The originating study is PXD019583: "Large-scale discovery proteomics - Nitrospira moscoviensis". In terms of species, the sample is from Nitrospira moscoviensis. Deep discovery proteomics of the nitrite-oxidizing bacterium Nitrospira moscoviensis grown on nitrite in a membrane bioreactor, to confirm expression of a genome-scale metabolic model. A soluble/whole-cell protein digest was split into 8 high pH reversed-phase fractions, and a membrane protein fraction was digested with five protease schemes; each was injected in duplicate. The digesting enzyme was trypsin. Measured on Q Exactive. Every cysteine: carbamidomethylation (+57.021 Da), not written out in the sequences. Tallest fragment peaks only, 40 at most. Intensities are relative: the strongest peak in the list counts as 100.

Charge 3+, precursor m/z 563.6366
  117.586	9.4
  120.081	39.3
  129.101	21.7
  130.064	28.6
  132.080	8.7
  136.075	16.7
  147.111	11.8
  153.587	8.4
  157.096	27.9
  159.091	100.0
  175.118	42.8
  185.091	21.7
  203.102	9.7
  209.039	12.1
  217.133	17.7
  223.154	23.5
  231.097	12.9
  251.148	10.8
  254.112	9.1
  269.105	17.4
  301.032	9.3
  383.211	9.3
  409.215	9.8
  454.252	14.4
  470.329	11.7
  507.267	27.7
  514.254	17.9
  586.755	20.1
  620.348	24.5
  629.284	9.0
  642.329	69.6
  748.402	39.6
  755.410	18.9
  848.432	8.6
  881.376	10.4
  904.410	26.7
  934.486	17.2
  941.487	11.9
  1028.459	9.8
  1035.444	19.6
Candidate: HIAQGLQWISTAAHR
Certainty: high, 99%
Calculated mass: 1687.8907 Da
Explained intensity: 49%
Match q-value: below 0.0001
Source protein: Methyltransferase type 11 domain-containing protein (NITMOv2_2450, A0A0K2GD39)
Protein positions: 10-24
Observed mass: 1687.888 Da
Order not shown by the fragments: H1-I2, A3-G5, S10-T11, A13-H14
Labelled peaks: 159.091: Imm-W, 175.118: y1, 223.154: a2, 251.148: b2, 383.211: y3, 454.252: y4, 507.267: b5, 620.348: b6, 642.329: y6, 748.402: b7, 755.410: y7, 934.486: b8, 941.487: y8